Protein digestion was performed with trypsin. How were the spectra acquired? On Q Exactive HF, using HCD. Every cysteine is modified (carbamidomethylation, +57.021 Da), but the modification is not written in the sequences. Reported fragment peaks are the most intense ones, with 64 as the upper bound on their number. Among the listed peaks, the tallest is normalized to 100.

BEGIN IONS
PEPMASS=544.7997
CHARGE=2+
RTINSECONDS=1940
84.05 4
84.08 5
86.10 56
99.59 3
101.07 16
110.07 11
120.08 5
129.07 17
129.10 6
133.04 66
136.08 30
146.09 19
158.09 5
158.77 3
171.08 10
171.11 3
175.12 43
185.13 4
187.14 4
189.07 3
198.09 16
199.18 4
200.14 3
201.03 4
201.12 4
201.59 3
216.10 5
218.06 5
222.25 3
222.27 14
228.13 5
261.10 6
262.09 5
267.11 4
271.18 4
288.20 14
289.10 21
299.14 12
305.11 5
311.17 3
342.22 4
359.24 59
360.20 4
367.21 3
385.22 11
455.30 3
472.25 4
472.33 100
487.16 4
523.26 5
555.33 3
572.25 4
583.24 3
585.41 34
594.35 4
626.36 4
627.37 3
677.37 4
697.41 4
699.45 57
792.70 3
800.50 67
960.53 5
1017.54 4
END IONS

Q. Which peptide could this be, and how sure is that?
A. AGCTNILALR
Probability: 0.99
Runners-up: none

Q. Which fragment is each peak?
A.
472.33 y4+
800.50 y7+
133.04 immonium C(cam)
359.24 y3+
699.45 y6+
86.10 immonium L/I
175.12 y1+
585.41 y5+
289.10 b3+
129.07 b2+
101.07 a2+
198.09 internal-TN-H2O
288.20 y2+
261.10 a3+
158.09 y1-NH3+
216.10 internal-TN
262.09 internal-CT
960.53 y8+
228.13 internal-NI
218.06 internal-GC
342.22 y3-NH3+
472.25 y8-NH3++
271.18 y2-NH3+
185.13 internal-LA
487.16 b5-NH3+
455.30 y4-NH3+
200.14 internal-NI-CO

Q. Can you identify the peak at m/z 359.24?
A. The ion y3+ accounts for m/z 359.24: the last 3 residues (ALR), charge 1+.